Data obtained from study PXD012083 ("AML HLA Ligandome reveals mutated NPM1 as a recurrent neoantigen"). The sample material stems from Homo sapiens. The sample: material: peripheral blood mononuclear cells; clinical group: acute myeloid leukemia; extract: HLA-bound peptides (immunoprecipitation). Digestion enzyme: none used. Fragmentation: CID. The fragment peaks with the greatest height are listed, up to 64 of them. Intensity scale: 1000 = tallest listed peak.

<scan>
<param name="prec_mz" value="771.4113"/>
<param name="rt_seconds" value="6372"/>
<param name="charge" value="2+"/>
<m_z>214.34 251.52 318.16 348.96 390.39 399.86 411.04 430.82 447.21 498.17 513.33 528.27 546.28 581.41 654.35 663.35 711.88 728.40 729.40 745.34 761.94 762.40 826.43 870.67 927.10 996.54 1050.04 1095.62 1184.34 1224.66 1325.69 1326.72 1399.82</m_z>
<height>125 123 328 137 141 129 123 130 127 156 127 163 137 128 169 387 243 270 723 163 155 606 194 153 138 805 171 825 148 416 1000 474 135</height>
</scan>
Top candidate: ALQERLDGLVETPT
Probability correct: 90%
Mass error: -1.1 ppm | Share of listed intensity explained: 58% | Bond coverage: 6 of 13 | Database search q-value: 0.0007 | Protein: Nucleosome assembly protein 1-like 1 (NAP1L1, P55209) | Position in protein: 51-64 | Taxon: Homo sapiens | Residues the ladder does not order: A1-D7, G8-L9
Peak identities:
y3 318.16
y4 447.21
y5-H2O 528.27
y5 546.28
b12-H2O^2 654.35
b12^2 663.35
b13^2 711.88
precursor-H2O^2 762.40
b7 826.43
b9 996.54
b10 1095.62
b11 1224.66
b12 1325.69